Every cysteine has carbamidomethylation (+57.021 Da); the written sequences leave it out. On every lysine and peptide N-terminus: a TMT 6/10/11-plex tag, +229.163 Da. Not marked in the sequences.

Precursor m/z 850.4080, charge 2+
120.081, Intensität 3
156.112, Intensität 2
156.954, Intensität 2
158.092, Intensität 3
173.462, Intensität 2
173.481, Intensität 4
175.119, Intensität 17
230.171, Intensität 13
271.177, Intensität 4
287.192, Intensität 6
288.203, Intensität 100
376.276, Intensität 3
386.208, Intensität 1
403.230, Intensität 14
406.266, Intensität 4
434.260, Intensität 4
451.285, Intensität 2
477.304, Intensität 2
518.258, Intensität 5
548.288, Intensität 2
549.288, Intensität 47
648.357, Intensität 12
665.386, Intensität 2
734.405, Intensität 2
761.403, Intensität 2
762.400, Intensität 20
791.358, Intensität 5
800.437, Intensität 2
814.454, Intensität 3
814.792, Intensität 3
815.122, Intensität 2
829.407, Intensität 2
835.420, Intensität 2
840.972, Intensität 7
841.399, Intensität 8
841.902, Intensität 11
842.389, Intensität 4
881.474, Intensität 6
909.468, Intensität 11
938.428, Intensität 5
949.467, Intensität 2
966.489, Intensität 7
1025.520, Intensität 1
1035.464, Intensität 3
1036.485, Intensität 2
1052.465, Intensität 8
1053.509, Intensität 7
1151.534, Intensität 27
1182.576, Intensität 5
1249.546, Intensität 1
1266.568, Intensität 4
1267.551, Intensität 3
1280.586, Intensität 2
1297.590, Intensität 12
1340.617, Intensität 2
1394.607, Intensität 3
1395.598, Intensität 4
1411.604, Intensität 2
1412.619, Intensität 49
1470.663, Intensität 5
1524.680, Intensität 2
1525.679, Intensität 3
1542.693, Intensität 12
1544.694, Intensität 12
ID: GFDVNFGSEDDIR
Posterior probability: 99%
Modifications: only the fixed ones
Elemental formula: C71[13C]4H111N18[15N]O26
Backbone bonds with an ion: 11 of 12
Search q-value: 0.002
Protein match: RRM domain-containing protein (CHLRE_06g275100v5, A0A2K3DNK6)
Residues: 350-362
Peak assignments: 288.203 -> y2 | 1412.619 -> b11 | 549.288 -> b3 | 1151.534 -> y10 | 762.400 -> b5 | 175.119 -> y1 | 403.230 -> y3 | 230.171 -> tag ion | 648.357 -> b4 | 1297.590 -> b10 | 909.468 -> b6 | 841.902 -> p-NH3^2+ | 841.399 -> p-H2O^2+ | 1052.465 -> y9 | 966.489 -> b7 | 881.474 -> a6 | 287.192 -> b1 | 791.358 -> y7 | 938.428 -> y8 | 518.258 -> y4 | 434.260 -> b2 | 1395.598 -> b11-NH3 | 271.177 -> y2-NH3 | 1266.568 -> y11 | 406.266 -> a2 | 158.092 -> y1-NH3 | 1394.607 -> b11-H2O | 120.081 -> Imm-F | 949.467 -> b7-NH3 | 734.405 -> a5 | 1249.546 -> y11-NH3 | 386.208 -> y3-NH3

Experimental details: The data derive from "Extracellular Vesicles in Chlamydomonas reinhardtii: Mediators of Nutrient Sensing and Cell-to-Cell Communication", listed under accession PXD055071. Source organism: Chlamydomonas reinhardtii. The sample: material: extracellular vesicles from culture medium. Cleaved with trypsin. Acquisition: HCD on Orbitrap Fusion.